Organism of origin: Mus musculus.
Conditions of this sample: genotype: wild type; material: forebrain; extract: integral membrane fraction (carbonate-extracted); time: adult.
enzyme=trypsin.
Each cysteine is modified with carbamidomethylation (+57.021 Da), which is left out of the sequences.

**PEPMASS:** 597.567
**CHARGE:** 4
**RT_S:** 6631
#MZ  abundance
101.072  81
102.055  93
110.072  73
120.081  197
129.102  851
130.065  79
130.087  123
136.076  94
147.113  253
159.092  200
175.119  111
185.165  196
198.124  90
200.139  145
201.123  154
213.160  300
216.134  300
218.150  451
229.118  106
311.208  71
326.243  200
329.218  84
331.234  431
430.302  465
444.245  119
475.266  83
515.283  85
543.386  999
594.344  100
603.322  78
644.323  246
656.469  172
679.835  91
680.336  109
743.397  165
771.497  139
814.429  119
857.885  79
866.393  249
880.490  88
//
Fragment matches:
147.113	y1 +K
218.150	y2 +A
331.234	y3 +L
430.302	y4 +V
543.386	y5 +I
656.469	y6 +I
771.497	y7 +D
216.134	b2 +SK
329.218	b3 +L
444.245	b4 +D
515.283	b5 +A
644.323	b6 +E
743.397	b7 +V
814.429	b8 +A
679.835	b12²⁺
866.393	b16²⁺
129.102	y1-H2O
130.087	y1-NH3
200.139	y2-H2O
201.123	y2-NH3
198.124	b2-H2O
311.208	b3-H2O
857.885	b16-NH3²⁺
185.165	int(IV-CO)
213.160	int(IV)
229.118	int(LD)
326.243	int(IIV)
102.055	immonium E
159.092	immonium W
680.336	b12²⁺ M+1
Leading candidate: SKLDAEVAKWDDSGNDIIVLAK - almost certain
Elemental formula: C105H171N27O36; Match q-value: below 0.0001; Taxon: Mus musculus; Precursor neutral mass: 2386.239 Da; Order not fixed by the main ion series: S1-K2, K9-D12, S13-N15